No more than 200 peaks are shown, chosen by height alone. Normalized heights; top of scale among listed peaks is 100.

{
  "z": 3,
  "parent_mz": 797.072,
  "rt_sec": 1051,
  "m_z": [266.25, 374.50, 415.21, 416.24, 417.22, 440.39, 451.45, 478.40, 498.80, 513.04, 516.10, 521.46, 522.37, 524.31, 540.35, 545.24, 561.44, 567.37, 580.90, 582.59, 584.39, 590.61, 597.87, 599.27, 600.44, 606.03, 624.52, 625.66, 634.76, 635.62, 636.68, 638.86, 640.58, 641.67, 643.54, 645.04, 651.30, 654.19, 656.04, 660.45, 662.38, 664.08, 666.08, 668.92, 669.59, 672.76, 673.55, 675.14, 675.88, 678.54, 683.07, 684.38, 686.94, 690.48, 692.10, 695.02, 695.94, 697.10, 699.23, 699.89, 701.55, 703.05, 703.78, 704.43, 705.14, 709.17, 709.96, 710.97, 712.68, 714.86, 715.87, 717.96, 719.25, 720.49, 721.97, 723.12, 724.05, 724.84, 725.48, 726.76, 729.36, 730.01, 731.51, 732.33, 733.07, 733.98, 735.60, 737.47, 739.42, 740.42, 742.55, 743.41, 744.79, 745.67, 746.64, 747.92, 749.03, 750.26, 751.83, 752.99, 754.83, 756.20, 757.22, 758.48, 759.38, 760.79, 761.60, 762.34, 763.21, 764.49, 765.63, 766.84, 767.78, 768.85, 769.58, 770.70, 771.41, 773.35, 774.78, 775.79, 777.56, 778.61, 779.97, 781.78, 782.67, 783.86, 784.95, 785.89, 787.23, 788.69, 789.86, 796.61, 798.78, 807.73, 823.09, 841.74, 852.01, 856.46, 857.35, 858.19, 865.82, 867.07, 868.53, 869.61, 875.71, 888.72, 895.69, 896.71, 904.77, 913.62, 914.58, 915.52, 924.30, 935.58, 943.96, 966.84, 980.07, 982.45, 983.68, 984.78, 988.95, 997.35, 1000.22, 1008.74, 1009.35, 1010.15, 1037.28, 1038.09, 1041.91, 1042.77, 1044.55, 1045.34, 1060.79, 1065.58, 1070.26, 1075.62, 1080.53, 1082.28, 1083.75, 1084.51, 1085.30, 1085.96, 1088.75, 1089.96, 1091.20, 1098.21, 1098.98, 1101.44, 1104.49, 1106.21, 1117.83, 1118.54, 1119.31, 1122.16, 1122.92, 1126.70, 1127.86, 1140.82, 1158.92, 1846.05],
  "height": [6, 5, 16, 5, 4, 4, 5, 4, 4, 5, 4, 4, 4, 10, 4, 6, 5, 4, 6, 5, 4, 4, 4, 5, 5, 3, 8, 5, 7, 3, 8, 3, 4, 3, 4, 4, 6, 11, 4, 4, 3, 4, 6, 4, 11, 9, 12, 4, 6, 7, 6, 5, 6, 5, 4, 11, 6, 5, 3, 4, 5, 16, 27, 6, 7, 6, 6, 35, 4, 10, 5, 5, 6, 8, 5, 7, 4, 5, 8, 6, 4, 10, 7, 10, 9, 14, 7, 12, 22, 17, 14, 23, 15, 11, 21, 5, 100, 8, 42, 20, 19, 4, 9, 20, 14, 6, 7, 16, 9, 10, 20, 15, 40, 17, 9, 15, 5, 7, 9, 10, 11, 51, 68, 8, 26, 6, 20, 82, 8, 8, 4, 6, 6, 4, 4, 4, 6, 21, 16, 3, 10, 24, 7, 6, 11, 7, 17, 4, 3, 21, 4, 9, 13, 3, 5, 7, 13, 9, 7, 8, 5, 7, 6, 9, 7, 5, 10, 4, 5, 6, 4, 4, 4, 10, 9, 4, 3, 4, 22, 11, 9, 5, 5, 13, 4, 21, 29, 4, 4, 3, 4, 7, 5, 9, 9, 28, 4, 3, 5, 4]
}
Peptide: HGGYKPTDKHK[+57.0215]TDLNHENLK - weak; alternatively HGGYKPTDKH[+57.0215]KTDLNHENLK - very weak; alternatively HGGYKPTDK[+57.0215]HKTDLNHENLK - very weak
Annotated peaks under the best match: 415.21 b4, 416.24 b4 M+1, 654.19 b11^2+, 703.78 y11^2+, 710.97 b18^3+, 737.47 y6-NH3, 751.83 y19^3+, 762.34 b13^2+, 767.78 y12^2+, 856.46 b8, 875.71 y14^2+ or b15^2+, 924.30 y15^2+, 982.45 y8, 1008.74 b17^2+, 1065.58 b18^2+ or y9-H2O, 1083.75 y9, 1098.21 y18^2+, 1122.16 b19^2+, 1126.70 y19^2+

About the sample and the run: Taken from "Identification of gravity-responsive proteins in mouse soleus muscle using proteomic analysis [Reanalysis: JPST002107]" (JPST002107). The sample under study is from Mus musculus. Recorded for this sample: strain: C57BL/6J; material: soleus muscle; treatment: hypergravity. The protein sample was treated with trypsin for digestion. The experiment used LTQ Orbitrap Elite as its mass spectrometer. Fragment masses are of low resolution, good to about 0.5 m/z.